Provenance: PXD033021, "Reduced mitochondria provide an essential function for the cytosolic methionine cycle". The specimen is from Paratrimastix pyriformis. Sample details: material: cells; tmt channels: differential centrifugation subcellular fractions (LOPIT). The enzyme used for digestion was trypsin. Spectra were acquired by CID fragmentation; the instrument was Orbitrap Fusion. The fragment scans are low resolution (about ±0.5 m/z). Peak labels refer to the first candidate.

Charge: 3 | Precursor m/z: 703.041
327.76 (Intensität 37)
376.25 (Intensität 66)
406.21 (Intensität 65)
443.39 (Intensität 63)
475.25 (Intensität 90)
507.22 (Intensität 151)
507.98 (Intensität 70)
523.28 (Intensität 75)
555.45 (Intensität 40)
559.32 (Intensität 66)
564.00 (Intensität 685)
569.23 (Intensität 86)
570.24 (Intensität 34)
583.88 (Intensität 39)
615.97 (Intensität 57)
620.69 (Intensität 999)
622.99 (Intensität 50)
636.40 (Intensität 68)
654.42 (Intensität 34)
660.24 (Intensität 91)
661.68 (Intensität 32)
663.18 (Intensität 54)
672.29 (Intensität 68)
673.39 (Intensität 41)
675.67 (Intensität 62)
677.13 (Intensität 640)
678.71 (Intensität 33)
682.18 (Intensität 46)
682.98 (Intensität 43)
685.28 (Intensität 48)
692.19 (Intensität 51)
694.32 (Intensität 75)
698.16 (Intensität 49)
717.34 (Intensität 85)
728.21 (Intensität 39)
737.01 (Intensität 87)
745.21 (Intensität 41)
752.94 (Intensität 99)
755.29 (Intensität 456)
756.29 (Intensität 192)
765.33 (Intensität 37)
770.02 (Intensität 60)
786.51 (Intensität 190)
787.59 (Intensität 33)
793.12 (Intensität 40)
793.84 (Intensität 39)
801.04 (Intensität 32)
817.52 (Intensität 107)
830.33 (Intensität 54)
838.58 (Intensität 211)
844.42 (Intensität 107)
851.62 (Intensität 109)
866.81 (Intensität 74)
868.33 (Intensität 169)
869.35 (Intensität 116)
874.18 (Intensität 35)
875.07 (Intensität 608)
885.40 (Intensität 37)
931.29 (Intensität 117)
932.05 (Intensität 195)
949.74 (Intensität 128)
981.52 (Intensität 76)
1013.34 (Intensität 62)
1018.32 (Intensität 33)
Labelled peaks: 406.21 -> y(3) +C[+57.0215]AR, 569.23 -> y(4) +Y, 755.29 -> y(6) +GE, 868.33 -> y(7) +I, 981.52 -> y(8) +L, 660.24 -> b(4), 885.40 -> b(6) +PQ, 507.22 -> b(7)²⁺ +Q, 564.00 -> b(8)²⁺ +L, 620.69 -> b(9)²⁺ +L, 677.13 -> b(10)²⁺ +I, 851.62 -> b(13)²⁺ +GEY, 931.29 -> b(14)²⁺ +C[+57.0215], 570.24 -> y(4) isotope, 756.29 -> y(6) isotope, 869.35 -> y(7) isotope
Proposed peptides:
- [+229.1629]-LTTDPQQLLIGEYC[+57.0215]AR (90%)
PTMs: a TMT 6/10/11-plex tag on the N-terminus and carbamidomethylation on C14
Molecular formula: C89[13C]4H152N23[15N]O29S
Theoretical neutral mass: 2106.0982 Da